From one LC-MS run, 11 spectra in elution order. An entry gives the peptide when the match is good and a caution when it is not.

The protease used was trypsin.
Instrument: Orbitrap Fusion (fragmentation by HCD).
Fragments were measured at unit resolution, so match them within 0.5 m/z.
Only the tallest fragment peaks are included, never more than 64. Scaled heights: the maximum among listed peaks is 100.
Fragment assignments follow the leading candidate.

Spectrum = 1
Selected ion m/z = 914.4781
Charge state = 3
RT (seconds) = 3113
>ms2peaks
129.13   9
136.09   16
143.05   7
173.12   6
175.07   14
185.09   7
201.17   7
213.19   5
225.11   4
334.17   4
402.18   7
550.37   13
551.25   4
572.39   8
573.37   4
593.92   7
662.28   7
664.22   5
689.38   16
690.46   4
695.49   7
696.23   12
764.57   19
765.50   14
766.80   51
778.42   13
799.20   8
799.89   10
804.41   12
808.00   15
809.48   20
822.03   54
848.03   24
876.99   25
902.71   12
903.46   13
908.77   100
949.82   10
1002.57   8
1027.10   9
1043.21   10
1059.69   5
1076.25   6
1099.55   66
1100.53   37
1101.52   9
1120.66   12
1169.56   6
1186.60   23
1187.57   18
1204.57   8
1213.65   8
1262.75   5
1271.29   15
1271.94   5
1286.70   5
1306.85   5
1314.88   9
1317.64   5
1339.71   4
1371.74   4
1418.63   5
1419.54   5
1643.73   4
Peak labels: [(175.07, "y1"), (402.18, "y3"), (689.38, "y6"), (804.41, "y7"), (903.46, "y8"), (1002.57, "y9"), (1099.55, "y10"), (550.37, "y10²⁺"), (1186.60, "y11"), (593.92, "y11²⁺"), (662.28, "y12²⁺"), (695.49, "y18³⁺"), (1120.66, "y20²⁺"), (1213.65, "y22²⁺"), (809.48, "y22³⁺"), (1271.29, "y23²⁺"), (848.03, "y23³⁺"), (1314.88, "y24²⁺"), (876.99, "y24³⁺"), (201.17, "b2"), (1317.64, "b12"), (1418.63, "b13"), (778.42, "b14²⁺"), (822.03, "b15²⁺"), (1027.10, "b19²⁺"), (1169.56, "y11-NH3"), (1204.57, "y22-H2O²⁺"), (173.12, "a2"), (908.77, "p-H2O³⁺"), (690.46, "y6 isotope"), (1100.53, "y10 isotope"), (1187.57, "y11 isotope"), (1419.54, "b13 isotope")]
Candidate sequences:
#1 ISN[Deamidated]GEGVERVFQTHSPVVDSISVKR	0.95
Elemental formula: C118H193N35O40 | Theoretical neutral mass: 2740.4144 Da | Mass error: -0.7 ppm

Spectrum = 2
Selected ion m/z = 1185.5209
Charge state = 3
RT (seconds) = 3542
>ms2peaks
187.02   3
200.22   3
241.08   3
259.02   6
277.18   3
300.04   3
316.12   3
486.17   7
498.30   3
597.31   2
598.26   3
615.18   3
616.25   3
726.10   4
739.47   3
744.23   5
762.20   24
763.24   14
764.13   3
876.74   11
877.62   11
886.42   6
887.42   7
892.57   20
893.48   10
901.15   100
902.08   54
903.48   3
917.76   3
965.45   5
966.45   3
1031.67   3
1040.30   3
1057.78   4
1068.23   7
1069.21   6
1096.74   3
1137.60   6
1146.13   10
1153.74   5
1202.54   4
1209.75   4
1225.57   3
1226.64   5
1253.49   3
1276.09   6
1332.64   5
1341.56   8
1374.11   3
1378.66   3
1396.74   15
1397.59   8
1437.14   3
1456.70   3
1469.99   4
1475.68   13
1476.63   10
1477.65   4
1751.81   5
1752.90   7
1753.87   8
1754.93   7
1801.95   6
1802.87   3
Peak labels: [(277.18, "y2"), (762.20, "y7"), (498.30, "b4"), (1341.56, "b12"), (1031.67, "b18²⁺"), (1332.64, "b23²⁺"), (1396.74, "b24²⁺"), (259.02, "y2-H2O"), (744.23, "y7-H2O"), (1137.60, "b20-H2O²⁺"), (763.24, "y7 isotope")]
Candidate sequences:
#1 LIRDGEAM[Oxidation]PVENHLQLNDETEENQPDSGEEE selected as M+1	0.80

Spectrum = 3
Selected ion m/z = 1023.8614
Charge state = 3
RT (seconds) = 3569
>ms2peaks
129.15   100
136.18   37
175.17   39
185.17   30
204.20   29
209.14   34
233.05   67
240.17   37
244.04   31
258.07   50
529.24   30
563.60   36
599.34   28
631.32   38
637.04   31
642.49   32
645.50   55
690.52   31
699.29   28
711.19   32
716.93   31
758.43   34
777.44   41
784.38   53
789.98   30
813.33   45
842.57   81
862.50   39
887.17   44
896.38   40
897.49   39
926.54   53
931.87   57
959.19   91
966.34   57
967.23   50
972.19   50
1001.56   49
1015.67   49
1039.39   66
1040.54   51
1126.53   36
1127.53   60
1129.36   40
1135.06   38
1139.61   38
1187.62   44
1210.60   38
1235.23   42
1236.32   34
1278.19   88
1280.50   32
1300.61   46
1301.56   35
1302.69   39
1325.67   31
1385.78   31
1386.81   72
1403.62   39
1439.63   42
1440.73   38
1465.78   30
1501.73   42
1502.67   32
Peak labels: [(175.17, "y1"), (599.34, "y5"), (813.33, "y7"), (926.54, "y8"), (1039.39, "y9"), (1439.63, "y13"), (784.38, "y14²⁺"), (972.19, "y17²⁺"), (209.14, "b2"), (1126.53, "b10"), (645.50, "b11²⁺"), (1501.73, "b13"), (966.34, "b17²⁺"), (1015.67, "b18²⁺"), (1300.61, "b23²⁺"), (136.18, "Y immonium"), (1040.54, "y9 isotope"), (1440.73, "y13 isotope"), (1502.67, "b13 isotope")]
Candidate sequences:
#1 AHALFTRDVDYIVKDGEVIIVDEHTGR selected as M+1	0.30

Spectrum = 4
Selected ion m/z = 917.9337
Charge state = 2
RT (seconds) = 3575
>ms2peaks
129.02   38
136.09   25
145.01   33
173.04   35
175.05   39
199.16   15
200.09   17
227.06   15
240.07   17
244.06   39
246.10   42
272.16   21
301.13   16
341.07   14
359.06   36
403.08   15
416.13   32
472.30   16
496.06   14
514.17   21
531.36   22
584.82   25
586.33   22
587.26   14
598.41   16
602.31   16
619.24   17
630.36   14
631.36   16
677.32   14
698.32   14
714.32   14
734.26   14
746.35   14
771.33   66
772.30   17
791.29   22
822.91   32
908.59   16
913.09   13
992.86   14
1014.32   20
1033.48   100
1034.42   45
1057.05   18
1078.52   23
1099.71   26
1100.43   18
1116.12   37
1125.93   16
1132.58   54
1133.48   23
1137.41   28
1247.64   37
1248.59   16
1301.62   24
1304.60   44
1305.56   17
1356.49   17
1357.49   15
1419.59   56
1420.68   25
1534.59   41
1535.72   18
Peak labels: [(175.05, "y1"), (246.10, "y2"), (359.06, "y3"), (472.30, "y4"), (586.33, "y5"), (714.32, "y6"), (771.33, "y7"), (1033.48, "y9"), (1132.58, "y10"), (1247.64, "y11"), (1304.60, "y12"), (1419.59, "y13"), (1534.59, "y14"), (173.04, "b2"), (301.13, "b3"), (416.13, "b4"), (514.17, "b5-NH3"), (145.01, "a2"), (772.30, "y7 isotope"), (1034.42, "y9 isotope"), (1133.48, "y10 isotope"), (1248.59, "y11 isotope"), (1305.56, "y12 isotope"), (1420.68, "y13 isotope"), (1535.72, "y14 isotope")]
Candidate sequences:
#1 TAQDN[Deamidated]GDVDFGQNLIAR	0.90
Elemental formula: C76H119N23O30 | Theoretical neutral mass: 1833.8493 Da | Mass error: +1.9 ppm

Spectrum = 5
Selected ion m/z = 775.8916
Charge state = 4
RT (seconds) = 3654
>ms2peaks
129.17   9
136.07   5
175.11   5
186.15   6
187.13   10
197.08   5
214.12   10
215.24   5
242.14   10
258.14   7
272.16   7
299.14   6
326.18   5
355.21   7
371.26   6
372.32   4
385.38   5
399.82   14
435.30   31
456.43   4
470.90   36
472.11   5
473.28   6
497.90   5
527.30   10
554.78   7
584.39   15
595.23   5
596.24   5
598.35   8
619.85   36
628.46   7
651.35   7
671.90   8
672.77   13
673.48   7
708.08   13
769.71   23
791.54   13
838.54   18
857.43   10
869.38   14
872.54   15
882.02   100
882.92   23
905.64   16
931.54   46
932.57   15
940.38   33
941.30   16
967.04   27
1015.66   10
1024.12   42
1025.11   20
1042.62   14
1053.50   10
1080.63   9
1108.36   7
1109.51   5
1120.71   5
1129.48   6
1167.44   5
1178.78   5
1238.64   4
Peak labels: [(175.11, "y1"), (672.77, "y12²⁺"), (838.54, "y15²⁺"), (882.02, "y16²⁺"), (931.54, "y17²⁺"), (967.04, "y18²⁺"), (1024.12, "y19²⁺"), (1080.63, "y20²⁺"), (651.35, "b5"), (326.18, "b5²⁺"), (399.82, "b6²⁺"), (869.38, "b7"), (435.30, "b7²⁺"), (940.38, "b8"), (470.90, "b8²⁺"), (1053.50, "b9"), (527.30, "b9²⁺"), (1167.44, "b10"), (584.39, "b10²⁺"), (1238.64, "b11"), (619.85, "b11²⁺"), (473.28, "y4-NH3"), (129.17, "a1"), (941.30, "b8 isotope")]
Candidate sequences:
#1 RHDEIFAAINAVSESDAQTRQQAAAIMR selected as M+1	0.90
Elemental formula: C129H211N43O44S | Theoretical neutral mass: 3098.5316 Da

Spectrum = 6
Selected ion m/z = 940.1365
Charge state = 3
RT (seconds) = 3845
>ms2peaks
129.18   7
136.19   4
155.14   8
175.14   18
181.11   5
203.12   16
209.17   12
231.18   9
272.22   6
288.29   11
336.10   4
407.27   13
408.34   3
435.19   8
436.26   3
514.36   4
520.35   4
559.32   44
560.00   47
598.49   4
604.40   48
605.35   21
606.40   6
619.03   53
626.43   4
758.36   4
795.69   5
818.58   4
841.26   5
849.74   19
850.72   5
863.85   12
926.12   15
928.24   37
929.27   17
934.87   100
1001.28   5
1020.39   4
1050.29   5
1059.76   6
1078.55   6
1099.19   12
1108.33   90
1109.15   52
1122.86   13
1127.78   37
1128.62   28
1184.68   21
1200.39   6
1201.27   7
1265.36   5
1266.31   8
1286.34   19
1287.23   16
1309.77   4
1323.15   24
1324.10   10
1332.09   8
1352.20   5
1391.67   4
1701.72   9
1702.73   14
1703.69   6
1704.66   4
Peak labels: [(175.14, "y1"), (604.40, "y5"), (818.58, "y7"), (559.32, "y9²⁺"), (849.74, "y15²⁺"), (619.03, "y16³⁺"), (795.69, "y22³⁺"), (863.85, "y24³⁺"), (231.18, "b2"), (288.29, "b3"), (435.19, "b4"), (1701.72, "b17"), (1001.28, "b19²⁺"), (1108.33, "b21²⁺"), (1200.39, "b23²⁺"), (272.22, "y2-NH3"), (203.12, "a2"), (407.27, "a4"), (520.35, "a5"), (1099.19, "b21-H2O²⁺ or y20-NH3²⁺")]
Candidate sequences:
#1 VMGFIGGTSDRPAPISDK[Acetyl]EVDAIMNR	0.45

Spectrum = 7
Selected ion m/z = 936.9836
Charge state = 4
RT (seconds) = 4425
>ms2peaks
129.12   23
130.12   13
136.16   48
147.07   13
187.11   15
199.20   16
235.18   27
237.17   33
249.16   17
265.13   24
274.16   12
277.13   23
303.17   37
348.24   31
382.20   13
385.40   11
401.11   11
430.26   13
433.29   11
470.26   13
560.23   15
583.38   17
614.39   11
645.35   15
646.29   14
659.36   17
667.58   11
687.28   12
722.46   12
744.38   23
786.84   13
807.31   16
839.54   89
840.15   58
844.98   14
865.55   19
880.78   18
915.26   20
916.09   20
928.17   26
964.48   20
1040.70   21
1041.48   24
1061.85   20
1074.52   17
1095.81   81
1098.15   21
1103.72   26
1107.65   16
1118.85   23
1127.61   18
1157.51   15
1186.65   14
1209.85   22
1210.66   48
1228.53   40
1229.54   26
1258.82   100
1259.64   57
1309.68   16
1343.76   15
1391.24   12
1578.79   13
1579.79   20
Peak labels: [(303.17, "y2"), (687.28, "y6"), (744.38, "y7"), (1041.48, "y18²⁺"), (1098.15, "y19²⁺"), (1210.66, "y21²⁺"), (1258.82, "y22²⁺"), (840.15, "y22³⁺"), (1309.68, "y23²⁺"), (1391.24, "y24²⁺"), (470.26, "b4"), (583.38, "b5"), (865.55, "b8"), (433.29, "b8²⁺"), (964.48, "b9"), (1127.61, "b10"), (1228.53, "b11"), (1074.52, "b19²⁺"), (1578.79, "b28²⁺"), (401.11, "y3-NH3"), (1579.79, "y14-H2O"), (199.20, "a2"), (136.16, "Y immonium"), (1229.54, "b11 isotope")]
Candidate sequences:
#1 LLKDIPGQVYTPPQLGTYYYAFN[Deamidated]TQKGPTADQR	0.35
#2 LLKDIPGQVYTPPQLGTYYYAFNTQ[Deamidated]KGPTADQR	0.30
#3 LLKDIPGQVYTPPQLGTYYYAFNTQKGPTADQR selected as M+1	0.15

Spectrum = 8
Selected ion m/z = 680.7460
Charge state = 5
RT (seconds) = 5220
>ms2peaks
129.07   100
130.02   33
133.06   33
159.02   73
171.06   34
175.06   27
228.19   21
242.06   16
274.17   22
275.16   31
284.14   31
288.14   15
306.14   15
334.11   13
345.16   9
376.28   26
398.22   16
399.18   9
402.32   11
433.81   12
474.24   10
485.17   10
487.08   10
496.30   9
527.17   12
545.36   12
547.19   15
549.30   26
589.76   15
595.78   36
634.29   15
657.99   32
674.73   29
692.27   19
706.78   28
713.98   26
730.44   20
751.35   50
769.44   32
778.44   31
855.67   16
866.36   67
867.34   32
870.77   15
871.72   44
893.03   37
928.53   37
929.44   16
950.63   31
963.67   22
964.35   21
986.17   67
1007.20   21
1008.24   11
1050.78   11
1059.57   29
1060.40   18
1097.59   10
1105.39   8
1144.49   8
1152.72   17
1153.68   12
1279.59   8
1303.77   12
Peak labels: [(175.06, "y1"), (274.17, "y2"), (402.32, "y3"), (549.30, "y4"), (275.16, "y4²⁺"), (751.35, "y6"), (376.28, "y6²⁺"), (866.36, "y7"), (433.81, "y7²⁺"), (547.19, "y9²⁺"), (1279.59, "y11"), (713.98, "y12²⁺"), (778.44, "y13²⁺"), (893.03, "y15²⁺"), (595.78, "y15³⁺"), (950.63, "y16²⁺"), (634.29, "y16³⁺"), (986.17, "y17²⁺"), (657.99, "y17³⁺"), (1059.57, "y18²⁺"), (1152.72, "y19²⁺"), (1303.77, "y22²⁺"), (171.06, "b2"), (284.14, "b3"), (398.22, "b7²⁺"), (159.02, "W immonium"), (867.34, "y7 isotope")]
Candidate sequences:
#1 LGIVKPWNSTWFAN[Deamidated]TKEFADNLDSDFKVR	0.95
Elemental formula: C157H231N39O46 | Theoretical neutral mass: 3398.6935 Da | Mass error: +0.0 ppm

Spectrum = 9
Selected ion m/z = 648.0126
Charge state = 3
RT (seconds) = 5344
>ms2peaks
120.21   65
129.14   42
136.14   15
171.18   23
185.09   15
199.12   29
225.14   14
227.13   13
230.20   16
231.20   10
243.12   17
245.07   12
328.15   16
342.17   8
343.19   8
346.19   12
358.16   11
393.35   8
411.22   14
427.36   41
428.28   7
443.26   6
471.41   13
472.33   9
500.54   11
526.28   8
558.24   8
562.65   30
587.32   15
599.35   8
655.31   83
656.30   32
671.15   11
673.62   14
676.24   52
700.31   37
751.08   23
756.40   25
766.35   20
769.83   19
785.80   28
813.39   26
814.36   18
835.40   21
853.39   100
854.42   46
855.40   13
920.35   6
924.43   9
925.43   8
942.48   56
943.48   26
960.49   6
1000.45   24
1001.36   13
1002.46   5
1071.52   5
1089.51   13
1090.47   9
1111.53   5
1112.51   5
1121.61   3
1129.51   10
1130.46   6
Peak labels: [(411.22, "y3"), (558.24, "y4"), (655.31, "y5"), (328.15, "y5²⁺"), (756.40, "y6"), (853.39, "y7"), (427.36, "y7²⁺"), (1000.45, "y8"), (1129.51, "y9"), (230.20, "b2"), (343.19, "b3"), (587.32, "b5"), (700.31, "b6"), (813.39, "b7"), (942.48, "b8"), (1089.51, "b9"), (766.35, "b13²⁺"), (129.14, "y1-H2O"), (835.40, "y7-H2O"), (1111.53, "y9-H2O"), (924.43, "b8-H2O"), (1071.52, "b9-H2O"), (120.21, "F immonium"), (136.14, "Y immonium"), (656.30, "y5 isotope"), (814.36, "b7 isotope"), (854.42, "y7 isotope"), (943.48, "b8 isotope"), (1001.36, "y8 isotope"), (1090.47, "b9 isotope"), (1130.46, "y9 isotope")]
Candidate sequences:
#1 TKLN[Deamidated]ELLEFPTPFTYK	0.95
Elemental formula: C93H140N18O27 | Theoretical neutral mass: 1941.0135 Da | Mass error: +1.3 ppm

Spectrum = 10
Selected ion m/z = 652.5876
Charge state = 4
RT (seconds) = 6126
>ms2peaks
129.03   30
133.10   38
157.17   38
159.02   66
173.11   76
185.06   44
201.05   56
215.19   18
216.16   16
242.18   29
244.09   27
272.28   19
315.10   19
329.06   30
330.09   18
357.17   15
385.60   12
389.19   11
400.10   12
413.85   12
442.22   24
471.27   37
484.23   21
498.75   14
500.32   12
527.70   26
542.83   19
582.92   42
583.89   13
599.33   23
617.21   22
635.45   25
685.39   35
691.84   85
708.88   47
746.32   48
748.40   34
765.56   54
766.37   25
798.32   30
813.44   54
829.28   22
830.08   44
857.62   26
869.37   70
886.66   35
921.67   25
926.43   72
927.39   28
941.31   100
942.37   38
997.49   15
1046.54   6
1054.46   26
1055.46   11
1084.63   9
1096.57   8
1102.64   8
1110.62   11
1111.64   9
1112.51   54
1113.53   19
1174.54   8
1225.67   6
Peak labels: [(484.23, "y4"), (599.33, "y5"), (813.44, "y7"), (941.31, "y9"), (471.27, "y9²⁺"), (1054.46, "y10"), (527.70, "y10²⁺"), (691.84, "y13²⁺"), (748.40, "y14²⁺"), (997.49, "y19²⁺"), (685.39, "b6"), (798.32, "b7"), (869.37, "b8"), (926.43, "b9"), (1112.51, "b10"), (1225.67, "b11"), (157.17, "y1-H2O"), (329.06, "y3-H2O"), (159.02, "W immonium"), (927.39, "b9 isotope"), (942.37, "y9 isotope"), (1055.46, "y10 isotope"), (1113.53, "b10 isotope")]
Candidate sequences:
#1 TDRIQALAGWIAEQIGADVN[Deamidated]HATR	0.98
Elemental formula: C112H179N35O37 | Theoretical neutral mass: 2606.3201 Da | Mass error: +0.5 ppm

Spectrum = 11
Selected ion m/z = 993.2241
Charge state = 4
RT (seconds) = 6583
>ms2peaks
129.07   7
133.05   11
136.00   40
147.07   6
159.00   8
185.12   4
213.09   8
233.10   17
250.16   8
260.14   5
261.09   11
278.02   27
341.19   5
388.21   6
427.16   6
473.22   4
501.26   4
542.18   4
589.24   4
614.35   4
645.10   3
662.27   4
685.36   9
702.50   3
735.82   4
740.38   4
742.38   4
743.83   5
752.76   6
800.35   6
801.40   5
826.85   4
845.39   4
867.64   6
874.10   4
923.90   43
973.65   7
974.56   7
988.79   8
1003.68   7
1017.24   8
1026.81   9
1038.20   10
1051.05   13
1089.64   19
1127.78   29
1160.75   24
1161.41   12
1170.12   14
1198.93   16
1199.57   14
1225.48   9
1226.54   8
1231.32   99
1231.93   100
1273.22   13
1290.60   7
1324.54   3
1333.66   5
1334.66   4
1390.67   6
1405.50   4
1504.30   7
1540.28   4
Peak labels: [(147.07, "y1"), (260.14, "y2"), (388.21, "y3"), (501.26, "y4"), (614.35, "y5"), (685.36, "y6"), (800.35, "y7"), (1026.81, "y9"), (645.10, "y11²⁺"), (702.50, "y12²⁺"), (973.65, "y17²⁺"), (1038.20, "y18²⁺"), (1540.28, "y26²⁺"), (1051.05, "y27³⁺"), (1127.78, "y29³⁺"), (1160.75, "y30³⁺"), (1198.93, "y31³⁺"), (1231.32, "y32³⁺"), (278.02, "b2"), (589.24, "b5"), (129.07, "y1-H2O"), (261.09, "b2-NH3"), (473.22, "b4-NH3"), (250.16, "a2"), (1089.64, "b28-H2O³⁺ or y28³⁺"), (136.00, "Y immonium")]
Candidate sequences:
#1 YNPDVDDAPRMQDYTLEAEEGRDMMLLDALIQLK selected as M+1	0.98
Elemental formula: C170H270N44O59S3 | Theoretical neutral mass: 3967.8642 Da